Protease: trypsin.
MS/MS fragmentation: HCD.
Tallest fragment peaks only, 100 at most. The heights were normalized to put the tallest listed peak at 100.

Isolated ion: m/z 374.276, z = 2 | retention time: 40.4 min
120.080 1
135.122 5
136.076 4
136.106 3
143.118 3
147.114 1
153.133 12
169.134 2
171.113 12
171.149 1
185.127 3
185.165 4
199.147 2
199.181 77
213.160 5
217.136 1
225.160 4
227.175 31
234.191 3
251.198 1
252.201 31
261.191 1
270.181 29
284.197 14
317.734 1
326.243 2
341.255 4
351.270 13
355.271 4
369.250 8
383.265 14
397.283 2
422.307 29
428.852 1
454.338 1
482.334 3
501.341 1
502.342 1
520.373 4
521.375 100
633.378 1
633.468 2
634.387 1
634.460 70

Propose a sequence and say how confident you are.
{"ILVAVVK[+6.0201]": "firm"}

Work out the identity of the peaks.
y1-H2O = 135.12, y1-NH3 = 136.11, int VA-CO = 143.12, y1 = 153.13, int VA = 171.11, int VV-CO = 171.15, int LV-CO = 185.17, int VV = 199.15, a2 = 199.18, int LV = 213.16, b2 = 227.18, y2-H2O = 234.19, y2 = 252.20, y5²⁺ = 261.19, int VAV = 270.18, int LVA = 284.20, y6²⁺ = 317.73, b3 = 326.24, y3 = 351.27, int VAVV = 369.25, int LVAV = 383.27, b4 = 397.28, y4 = 422.31, y5 = 521.38, y6 = 634.46

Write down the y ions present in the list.
y1, y2, y3, y4, y5 and y6.

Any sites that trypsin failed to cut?
Missed cleavages: none.

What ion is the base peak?
The peak at m/z 521.375 is the ion y5, which here means the last 5 residues (VAVVK), charge 1+.